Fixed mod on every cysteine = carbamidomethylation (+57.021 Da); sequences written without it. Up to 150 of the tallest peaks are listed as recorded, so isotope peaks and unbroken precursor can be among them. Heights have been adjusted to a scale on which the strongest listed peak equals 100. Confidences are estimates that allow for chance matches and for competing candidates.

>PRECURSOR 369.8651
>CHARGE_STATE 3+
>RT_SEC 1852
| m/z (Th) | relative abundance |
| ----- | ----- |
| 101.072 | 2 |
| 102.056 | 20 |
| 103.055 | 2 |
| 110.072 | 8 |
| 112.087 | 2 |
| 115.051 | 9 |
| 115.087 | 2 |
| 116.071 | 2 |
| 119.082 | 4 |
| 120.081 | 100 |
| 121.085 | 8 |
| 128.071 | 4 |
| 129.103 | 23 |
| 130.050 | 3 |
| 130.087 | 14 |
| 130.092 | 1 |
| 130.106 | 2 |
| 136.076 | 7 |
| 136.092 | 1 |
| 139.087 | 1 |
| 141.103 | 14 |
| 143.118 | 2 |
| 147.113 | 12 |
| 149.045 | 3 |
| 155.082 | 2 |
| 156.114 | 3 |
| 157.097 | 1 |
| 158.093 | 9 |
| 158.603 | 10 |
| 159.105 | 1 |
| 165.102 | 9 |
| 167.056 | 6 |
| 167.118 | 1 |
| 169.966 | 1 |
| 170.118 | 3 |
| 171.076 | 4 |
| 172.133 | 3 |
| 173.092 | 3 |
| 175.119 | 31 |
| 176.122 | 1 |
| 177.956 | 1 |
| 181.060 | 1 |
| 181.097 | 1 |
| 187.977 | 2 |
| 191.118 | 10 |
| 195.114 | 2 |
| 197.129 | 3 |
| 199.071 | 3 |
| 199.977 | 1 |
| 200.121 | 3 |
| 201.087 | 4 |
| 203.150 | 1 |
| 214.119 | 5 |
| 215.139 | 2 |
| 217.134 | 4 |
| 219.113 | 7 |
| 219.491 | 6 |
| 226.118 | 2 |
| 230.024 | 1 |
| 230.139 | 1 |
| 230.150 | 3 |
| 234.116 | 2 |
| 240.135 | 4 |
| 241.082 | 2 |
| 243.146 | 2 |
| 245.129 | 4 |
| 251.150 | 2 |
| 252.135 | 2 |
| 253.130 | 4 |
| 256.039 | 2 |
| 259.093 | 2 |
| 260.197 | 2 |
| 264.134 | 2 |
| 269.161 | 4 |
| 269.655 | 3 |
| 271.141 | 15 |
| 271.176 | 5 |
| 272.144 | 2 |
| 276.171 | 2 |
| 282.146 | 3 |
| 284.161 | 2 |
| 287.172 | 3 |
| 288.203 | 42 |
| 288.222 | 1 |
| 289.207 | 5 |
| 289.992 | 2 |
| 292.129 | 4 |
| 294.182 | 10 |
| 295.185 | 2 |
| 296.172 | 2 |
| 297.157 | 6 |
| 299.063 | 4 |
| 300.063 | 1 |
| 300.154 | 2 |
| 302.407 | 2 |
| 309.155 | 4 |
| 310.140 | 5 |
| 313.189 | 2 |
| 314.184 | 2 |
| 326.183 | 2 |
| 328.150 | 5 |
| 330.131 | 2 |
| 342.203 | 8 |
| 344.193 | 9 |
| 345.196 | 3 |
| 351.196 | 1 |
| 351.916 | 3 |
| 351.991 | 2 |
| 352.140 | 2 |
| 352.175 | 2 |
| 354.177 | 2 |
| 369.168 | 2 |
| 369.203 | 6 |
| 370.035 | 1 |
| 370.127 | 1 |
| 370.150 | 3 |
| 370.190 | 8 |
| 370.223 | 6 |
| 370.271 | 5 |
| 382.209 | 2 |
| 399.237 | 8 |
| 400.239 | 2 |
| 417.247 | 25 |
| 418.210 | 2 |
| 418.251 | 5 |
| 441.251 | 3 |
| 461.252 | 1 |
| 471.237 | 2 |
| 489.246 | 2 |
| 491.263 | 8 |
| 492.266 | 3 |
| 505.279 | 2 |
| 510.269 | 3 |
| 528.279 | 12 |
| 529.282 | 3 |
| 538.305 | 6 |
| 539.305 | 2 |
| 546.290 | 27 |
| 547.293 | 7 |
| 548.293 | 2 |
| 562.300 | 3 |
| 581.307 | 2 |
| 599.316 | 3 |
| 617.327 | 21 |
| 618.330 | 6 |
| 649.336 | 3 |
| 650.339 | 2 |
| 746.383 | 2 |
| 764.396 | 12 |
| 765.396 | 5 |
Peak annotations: 175.119 (y1), 288.203 (y2), 417.247 (y3), 546.290 (y4), 617.327 (y5), 764.396 (y6), 344.193 (b2), 491.263 (b3), 562.300 (b4), 158.093 (y1-NH3), 271.176 (y2-NH3), 136.092 (y2-NH3++), 399.237 (y3-H2O), 200.121 (y3-H2O++), 528.279 (y4-H2O), 599.316 (y5-H2O), 746.383 (y6-H2O), 326.183 (b2-H2O), 173.092 (int. AE-CO), 191.118 (int. FA-CO), 201.087 (int. AE), 219.113 (int. FA), 241.082 (int. EE-H2O), 259.093 (int. EE), 330.131 (int. AEE), 461.252 (int. K[GG]FA), 102.056 (Imm-E), 112.087 (Imm-R-NH3), 120.081 (Imm-F), 121.085 (Imm-F 13C), 176.122 (y1 13C), 289.207 (y2 13C), 345.196 (b2 13C), 400.239 (y3-H2O 13C), 418.251 (y3 13C), 492.266 (b3 13C), 529.282 (y4-H2O 13C), 547.293 (y4 13C), 548.293 (y4 13C2), 618.330 (y5 13C), 765.396 (y6 13C)
Likeliest peptide: TK[GG]FAEELR 99%
Molecular formula: C48H78N14O16
Calculated mass: 1106.5720 Da
Error: +1.3 ppm
Explained intensity: 51%
Bond coverage: 6 of 7
Source protein: Apolipoprotein L6 (APOL6, Q9BWW8)
Protein positions: 265-272
Species: Homo sapiens
Neutral mass: 1106.573 Da

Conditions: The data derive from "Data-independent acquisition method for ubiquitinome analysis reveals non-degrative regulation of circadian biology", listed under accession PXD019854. The sample is from Homo sapiens. Conditions of this sample: strain: U2OS; material: cells; treatment: MG132 (proteasome inhibitor); dose: 10 µM; time: 4 h; medium: DMEM with 10% fetal bovine serum; extract: diGly (K-ε-GG) antibody enrichment; fraction: pool P2. Proteins were digested with trypsin. The measurements used Q Exactive as the mass spectrometer and HCD for fragmentation.